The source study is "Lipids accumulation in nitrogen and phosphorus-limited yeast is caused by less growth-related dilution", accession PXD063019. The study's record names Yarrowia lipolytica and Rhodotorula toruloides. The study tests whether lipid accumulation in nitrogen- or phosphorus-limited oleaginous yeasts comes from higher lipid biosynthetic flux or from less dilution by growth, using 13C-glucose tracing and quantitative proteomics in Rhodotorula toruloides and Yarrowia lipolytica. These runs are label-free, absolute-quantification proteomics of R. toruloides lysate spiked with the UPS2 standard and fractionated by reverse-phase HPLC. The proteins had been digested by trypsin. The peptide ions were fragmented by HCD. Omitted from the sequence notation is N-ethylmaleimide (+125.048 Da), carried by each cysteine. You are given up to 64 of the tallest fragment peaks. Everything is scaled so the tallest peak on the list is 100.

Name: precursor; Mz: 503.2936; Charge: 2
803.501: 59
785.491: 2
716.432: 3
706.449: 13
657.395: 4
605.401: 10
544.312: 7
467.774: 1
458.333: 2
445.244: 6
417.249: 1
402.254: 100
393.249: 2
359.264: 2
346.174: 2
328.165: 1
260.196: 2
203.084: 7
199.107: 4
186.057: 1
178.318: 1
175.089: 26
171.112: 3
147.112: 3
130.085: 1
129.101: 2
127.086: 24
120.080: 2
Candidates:
- AMPTFVVLK: 99%
Modifications: none; Molecular formula: C48H80N10O11S; Calculated monoisotopic mass: 1004.5729 Da; Explained intensity: 89%; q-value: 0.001; Measured neutral mass: 1004.573 Da; Order not shown by the fragments: none
What each peak is: 402.254 y7++; 803.501 y7; 175.089 a2; 706.449 y6; 605.401 y5; 203.084 b2; 544.312 internal-PTFVV; 445.244 internal-PTFV; 657.395 internal-PTFVVL; 199.107 internal-PT; 171.112 internal-PT-CO; 147.112 y1; 785.491 y7-H2O; 359.264 y3; 393.249 y7-H2O++; 458.333 y4; 260.196 y2; 346.174 internal-PTF; 129.101 y1-H2O; 120.080 imm F; 467.774 y8++; 328.165 internal-PTF-H2O; 130.085 y1-NH3